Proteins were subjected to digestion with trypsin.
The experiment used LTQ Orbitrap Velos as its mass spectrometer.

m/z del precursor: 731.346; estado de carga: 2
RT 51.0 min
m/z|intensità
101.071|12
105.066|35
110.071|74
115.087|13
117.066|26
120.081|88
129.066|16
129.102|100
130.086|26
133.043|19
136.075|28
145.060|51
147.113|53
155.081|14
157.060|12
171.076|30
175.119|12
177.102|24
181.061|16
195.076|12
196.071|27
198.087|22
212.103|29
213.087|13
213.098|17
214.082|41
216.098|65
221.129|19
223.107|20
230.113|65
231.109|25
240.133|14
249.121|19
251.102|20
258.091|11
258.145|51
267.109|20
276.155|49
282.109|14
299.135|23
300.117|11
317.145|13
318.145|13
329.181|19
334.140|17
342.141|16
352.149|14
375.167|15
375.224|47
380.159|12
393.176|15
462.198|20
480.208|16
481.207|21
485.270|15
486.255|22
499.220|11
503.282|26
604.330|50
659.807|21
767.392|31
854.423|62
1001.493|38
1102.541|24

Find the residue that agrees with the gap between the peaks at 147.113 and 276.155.
gap=129.042; residue=glutamate (E); residue mass=129.043

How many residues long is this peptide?
A total of 13 residues.

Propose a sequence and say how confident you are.
GSSQTFSYTQVEK, high, 99%

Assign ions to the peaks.
y1-H2O	129.102
immonium F	120.081
int. SQ	216.098
int. QT	230.113
y7	854.423
y1	147.113
y2-H2O	258.145
b2	145.060
y5	604.330
y2	276.155
y3	375.224
b3-H2O	214.082
y8	1001.493
y6	767.392
int. QT-H2O	212.103
immonium Y	136.075
y1-NH3	130.086
y4	503.282
a2	117.066
y9	1102.541
int. SQT-H2O	299.135
int. SQ-H2O	198.087
y4-NH3	486.255
int. SY-CO	223.107
int. SY	251.102
int. TF	249.121
int. TQV	329.181
int. TF-CO	221.129
int. SYT-H2O	334.140
b4-H2O	342.141
int. SYTQ	480.208
int. YTQ	393.176
int. YTQ-H2O	375.167
y4-H2O	485.270
int. SYT	352.149
int. SQT	317.145
immonium Q	101.071
int. TFSY	499.220

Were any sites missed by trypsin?
None.

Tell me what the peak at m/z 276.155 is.
That's y2 at m/z 276.155, in other words the last 2 residues (EK), charge 1+.

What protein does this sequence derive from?
Mucin-2 (Muc5ac, E9QAQ8), residues 3394 to 3406 (not unique: other genes encoding it, 1).